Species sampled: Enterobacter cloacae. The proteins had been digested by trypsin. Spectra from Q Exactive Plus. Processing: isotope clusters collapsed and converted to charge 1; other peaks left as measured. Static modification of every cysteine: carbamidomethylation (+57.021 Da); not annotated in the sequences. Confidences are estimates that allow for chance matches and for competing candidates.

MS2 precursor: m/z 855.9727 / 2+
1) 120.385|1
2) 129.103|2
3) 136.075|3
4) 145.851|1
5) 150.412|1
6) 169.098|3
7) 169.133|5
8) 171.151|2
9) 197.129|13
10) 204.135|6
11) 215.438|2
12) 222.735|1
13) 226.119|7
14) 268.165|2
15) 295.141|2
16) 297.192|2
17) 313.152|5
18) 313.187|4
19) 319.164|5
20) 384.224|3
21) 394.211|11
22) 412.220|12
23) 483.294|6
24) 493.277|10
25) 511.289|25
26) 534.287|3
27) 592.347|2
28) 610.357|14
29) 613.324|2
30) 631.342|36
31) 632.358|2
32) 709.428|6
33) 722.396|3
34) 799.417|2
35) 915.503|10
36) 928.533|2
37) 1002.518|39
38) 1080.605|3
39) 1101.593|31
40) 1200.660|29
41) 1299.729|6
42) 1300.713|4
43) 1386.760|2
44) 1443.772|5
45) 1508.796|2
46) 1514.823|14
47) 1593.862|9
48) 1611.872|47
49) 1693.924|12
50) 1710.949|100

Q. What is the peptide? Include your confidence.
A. VPAGSVVVSGNLPSKDGK - 99%

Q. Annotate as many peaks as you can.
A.
mz,ion
204.135,y2
319.164,y3
534.287,y5
631.342,y6
1002.518,y10
1101.593,y11
1200.660,y12
1299.729,y13
1386.760,y14
1443.772,y15
722.396,y15²⁺
1514.823,y16
1611.872,y17
197.129,b2
268.165,b3
412.220,b5
511.289,b6
610.357,b7
709.428,b8
1080.605,b12
129.103,y1-H2O
613.324,y6-H2O
1593.862,y17-H2O
394.211,b5-H2O
493.277,b6-H2O
592.347,b7-H2O
169.133,a2
384.224,a5
483.294,a6
1710.949,precursor
169.098,internal PA
226.119,internal PAG
313.152,internal PAGS
313.187,internal PSK

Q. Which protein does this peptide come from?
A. 2,3,4,5-tetrahydropyridine-2,6-dicarboxylate N-succinyltransferase (dapD, A0ABD0BWF1), residues 227 to 244.

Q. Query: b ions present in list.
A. b2, b3, b5, b6, b7, b8 and b12.